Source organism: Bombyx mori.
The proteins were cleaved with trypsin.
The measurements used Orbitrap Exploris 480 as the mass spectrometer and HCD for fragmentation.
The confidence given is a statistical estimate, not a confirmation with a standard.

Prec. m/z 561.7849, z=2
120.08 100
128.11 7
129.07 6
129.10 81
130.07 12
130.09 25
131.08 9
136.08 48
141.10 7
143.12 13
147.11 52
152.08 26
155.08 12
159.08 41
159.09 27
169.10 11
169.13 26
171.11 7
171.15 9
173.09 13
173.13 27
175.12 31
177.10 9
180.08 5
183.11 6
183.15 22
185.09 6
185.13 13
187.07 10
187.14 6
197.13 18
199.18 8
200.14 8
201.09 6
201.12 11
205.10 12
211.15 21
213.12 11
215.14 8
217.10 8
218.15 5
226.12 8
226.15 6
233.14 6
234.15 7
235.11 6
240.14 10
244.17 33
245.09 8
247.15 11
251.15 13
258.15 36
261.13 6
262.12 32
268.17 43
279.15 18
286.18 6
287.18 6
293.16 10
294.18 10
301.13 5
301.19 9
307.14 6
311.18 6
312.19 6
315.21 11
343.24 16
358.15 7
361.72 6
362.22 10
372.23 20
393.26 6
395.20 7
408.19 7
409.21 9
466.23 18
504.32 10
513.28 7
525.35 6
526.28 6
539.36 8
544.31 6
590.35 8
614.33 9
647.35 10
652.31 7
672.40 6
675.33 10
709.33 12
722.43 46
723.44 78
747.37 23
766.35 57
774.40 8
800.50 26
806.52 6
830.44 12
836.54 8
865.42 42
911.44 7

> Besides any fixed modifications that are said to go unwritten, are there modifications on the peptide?
The answer is no.

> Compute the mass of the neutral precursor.
Computed: 1121.555 Da. Method: (m/z − 1.00728) × 2.

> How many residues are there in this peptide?
Length: 11 residues.

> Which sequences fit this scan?
1. TGVVGGWGFDK (99%)

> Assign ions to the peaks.
120.08 -> F immonium, 129.10 -> y1-H2O, 130.09 -> y1-NH3, 131.08 -> a2, 147.11 -> y1, 159.08 -> b2, 159.09 -> W immonium, 240.14 -> b3-H2O, 258.15 -> b3, 301.13 -> internal GGW, 358.15 -> internal GGWG, 409.21 -> y3, 466.23 -> y4, 652.31 -> y5, 709.33 -> y6, 766.35 -> y7, 865.42 -> y8

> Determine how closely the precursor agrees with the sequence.
The calculated value is m/z 561.7826, and the resulting error is +4.2 ppm.

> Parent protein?
Peptidase S1 domain-containing protein (A0A8R2R4X4), residues 380 to 390; the same sequence is also encoded elsewhere (other genes: 2).